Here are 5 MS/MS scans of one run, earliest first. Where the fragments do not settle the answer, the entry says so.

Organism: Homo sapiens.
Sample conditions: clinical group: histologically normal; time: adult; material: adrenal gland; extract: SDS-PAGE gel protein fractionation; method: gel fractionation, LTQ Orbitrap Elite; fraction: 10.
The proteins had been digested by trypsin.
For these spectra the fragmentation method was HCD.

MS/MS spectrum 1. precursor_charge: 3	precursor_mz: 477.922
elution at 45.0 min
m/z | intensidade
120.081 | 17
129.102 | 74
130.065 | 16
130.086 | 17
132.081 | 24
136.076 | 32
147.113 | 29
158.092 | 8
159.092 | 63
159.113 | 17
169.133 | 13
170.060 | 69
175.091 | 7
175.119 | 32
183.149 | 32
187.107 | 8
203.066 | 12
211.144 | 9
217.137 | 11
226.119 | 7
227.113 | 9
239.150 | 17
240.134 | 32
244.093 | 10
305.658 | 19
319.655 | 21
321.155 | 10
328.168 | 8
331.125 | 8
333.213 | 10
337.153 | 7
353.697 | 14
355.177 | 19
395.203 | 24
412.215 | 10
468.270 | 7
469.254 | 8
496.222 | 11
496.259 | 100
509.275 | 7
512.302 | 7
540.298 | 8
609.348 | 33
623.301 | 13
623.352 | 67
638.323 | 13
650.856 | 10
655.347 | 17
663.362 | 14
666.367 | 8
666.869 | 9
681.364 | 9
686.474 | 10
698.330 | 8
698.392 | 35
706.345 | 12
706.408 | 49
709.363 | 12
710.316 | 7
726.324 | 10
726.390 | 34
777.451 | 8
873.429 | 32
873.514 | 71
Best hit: VSDQ(deam)KPLGSWSVK, probability 50% or VSDQKPLGSWSVK with an M+1 precursor, probability 5%
Either deamidation, or the instrument picked a heavier isotope.
Ion assignments for the first candidate:
147.113 → y1
333.213 → y3
187.107 → b2
129.102 → y1-H2O
130.086 → y1-NH3
638.323 → b6-H2O
319.655 → b6-H2O++
159.113 → a2
159.092 → immonium W

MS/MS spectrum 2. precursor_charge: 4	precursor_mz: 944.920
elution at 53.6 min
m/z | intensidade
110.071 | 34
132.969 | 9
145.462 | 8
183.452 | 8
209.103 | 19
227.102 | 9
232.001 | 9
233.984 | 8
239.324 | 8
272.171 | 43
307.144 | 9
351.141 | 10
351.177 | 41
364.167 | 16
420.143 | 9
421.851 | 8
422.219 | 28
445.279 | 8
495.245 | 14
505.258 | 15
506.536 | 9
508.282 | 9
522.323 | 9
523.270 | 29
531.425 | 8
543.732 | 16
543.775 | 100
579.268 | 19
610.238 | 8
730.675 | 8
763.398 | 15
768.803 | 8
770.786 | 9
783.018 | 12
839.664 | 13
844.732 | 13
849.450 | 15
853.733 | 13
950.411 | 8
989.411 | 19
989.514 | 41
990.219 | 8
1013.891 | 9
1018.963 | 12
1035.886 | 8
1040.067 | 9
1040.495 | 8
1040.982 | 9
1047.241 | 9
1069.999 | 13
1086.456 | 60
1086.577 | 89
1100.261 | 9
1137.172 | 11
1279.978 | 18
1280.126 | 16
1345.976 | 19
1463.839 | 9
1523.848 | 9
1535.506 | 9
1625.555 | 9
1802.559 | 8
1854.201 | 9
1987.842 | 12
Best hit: VNHATPSAAYAHSADRDWYSDNEMPPEALSQGC(cam)K with an M+1 precursor, probability 60%
Ion assignments:
307.144 → y2
364.167 → y3
579.268 → y5
763.398 → y7
495.245 → y9++
543.775 → y10++
351.177 → b3
422.219 → b4
523.270 → b5
505.258 → b5-H2O
508.282 → int(PPEAL)
110.071 → immonium H

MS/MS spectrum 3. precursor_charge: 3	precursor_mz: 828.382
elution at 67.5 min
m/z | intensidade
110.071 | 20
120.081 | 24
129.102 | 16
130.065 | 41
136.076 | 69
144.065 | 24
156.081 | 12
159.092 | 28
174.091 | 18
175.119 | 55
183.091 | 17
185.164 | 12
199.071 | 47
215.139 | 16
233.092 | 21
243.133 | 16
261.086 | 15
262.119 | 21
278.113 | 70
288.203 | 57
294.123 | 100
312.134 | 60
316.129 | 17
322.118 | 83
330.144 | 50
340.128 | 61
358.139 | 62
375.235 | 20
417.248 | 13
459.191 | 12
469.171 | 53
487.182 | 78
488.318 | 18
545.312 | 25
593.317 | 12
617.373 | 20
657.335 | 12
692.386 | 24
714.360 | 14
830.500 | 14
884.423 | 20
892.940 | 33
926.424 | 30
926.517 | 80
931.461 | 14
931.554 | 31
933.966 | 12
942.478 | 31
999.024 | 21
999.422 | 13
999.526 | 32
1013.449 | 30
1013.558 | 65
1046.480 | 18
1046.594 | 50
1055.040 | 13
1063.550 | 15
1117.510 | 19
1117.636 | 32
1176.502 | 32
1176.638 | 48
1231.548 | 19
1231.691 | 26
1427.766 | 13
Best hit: (ac)-EWEIVNQDNHYSPHFQEIR, probability 90%
Calculated mass: 2482.1302 Da
Ion assignments:
175.119 → y1
288.203 → y2
417.248 → y3
545.312 → y4
692.386 → y5
657.335 → y10++
358.139 → b2
487.182 → b3
340.128 → b2-H2O
469.171 → b3-H2O
144.065 → a1
330.144 → a2
459.191 → a3
110.071 → immonium H
120.081 → immonium F
136.076 → immonium Y
159.092 → immonium W

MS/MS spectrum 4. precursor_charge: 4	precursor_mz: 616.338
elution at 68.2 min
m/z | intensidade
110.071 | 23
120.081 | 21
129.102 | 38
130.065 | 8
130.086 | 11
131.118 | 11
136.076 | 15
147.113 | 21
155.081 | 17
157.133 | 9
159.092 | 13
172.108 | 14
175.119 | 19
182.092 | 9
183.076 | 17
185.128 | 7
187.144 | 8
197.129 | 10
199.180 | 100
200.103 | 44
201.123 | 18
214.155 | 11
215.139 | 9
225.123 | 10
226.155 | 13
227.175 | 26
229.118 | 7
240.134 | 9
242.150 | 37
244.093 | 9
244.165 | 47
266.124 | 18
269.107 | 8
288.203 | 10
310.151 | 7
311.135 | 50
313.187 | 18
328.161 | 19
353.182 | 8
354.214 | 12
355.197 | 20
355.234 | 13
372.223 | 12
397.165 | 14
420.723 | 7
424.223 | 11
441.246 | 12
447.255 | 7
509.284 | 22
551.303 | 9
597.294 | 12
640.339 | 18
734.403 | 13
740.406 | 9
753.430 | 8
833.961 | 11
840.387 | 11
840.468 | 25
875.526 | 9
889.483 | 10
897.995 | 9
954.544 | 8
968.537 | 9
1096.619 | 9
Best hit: LLQAQLQAQKEELQSLMHQPK with an M+1 precursor, probability 90%
Calculated mass: 2460.3159 Da
Ion assignments:
147.113 → y1
244.165 → y2
372.223 → y3
509.284 → y4
420.723 → y7++
227.175 → b2
355.234 → b3
129.102 → y1-H2O
130.086 → y1-NH3
226.155 → y2-H2O
354.214 → y3-H2O
355.197 → y3-NH3
199.180 → a2
313.187 → int(LQA)
328.161 → int(QAQ)
397.165 → int(MHQ)
441.246 → int(LQAQ)
110.071 → immonium H

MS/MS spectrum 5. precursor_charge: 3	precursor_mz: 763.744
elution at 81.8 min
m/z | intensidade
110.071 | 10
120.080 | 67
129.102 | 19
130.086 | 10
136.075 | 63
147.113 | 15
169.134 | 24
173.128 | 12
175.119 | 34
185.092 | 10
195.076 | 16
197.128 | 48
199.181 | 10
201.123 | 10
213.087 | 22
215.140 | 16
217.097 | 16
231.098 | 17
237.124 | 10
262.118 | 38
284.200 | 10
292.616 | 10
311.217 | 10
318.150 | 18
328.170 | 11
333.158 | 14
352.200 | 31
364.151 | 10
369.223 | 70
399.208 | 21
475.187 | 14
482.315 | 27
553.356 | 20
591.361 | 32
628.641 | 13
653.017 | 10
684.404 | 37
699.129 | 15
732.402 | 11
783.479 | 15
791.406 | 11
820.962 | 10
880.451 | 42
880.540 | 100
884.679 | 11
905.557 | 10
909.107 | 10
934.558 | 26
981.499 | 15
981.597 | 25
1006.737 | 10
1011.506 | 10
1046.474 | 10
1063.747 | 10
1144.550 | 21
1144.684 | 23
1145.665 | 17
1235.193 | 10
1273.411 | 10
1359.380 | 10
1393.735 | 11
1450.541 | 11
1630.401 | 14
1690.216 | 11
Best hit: FNAGIMELGLVYTPVMAIPPR, probability 90%
Calculated mass: 2288.2061 Da
Ion assignments:
175.119 → y1
369.223 → y3
482.315 → y4
553.356 → y5
262.118 → b2
333.158 → b3
352.200 → y3-NH3
284.200 → int(LGL)
328.170 → int(PVM)
399.208 → int(PVMA)
120.080 → immonium F
136.075 → immonium Y